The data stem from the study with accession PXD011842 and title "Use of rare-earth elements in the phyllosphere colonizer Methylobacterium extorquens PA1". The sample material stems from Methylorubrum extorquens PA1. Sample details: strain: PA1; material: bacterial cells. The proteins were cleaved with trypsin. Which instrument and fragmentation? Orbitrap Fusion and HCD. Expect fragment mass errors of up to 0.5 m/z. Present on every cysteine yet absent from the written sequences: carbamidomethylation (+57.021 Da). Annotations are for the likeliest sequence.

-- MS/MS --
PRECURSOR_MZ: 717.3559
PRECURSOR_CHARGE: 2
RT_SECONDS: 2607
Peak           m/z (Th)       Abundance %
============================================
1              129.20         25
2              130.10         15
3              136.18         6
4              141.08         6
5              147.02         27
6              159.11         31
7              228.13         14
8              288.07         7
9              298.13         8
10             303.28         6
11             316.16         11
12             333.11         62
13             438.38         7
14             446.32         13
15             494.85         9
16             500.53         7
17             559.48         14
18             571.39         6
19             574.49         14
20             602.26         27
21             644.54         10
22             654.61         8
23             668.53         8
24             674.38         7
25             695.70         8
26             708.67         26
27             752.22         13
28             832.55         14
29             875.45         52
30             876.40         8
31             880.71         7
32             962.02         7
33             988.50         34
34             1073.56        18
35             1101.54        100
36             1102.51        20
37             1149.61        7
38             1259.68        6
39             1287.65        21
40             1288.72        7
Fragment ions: no assignments
Top hit: no reliable match
Neutral mass: 1432.697 Da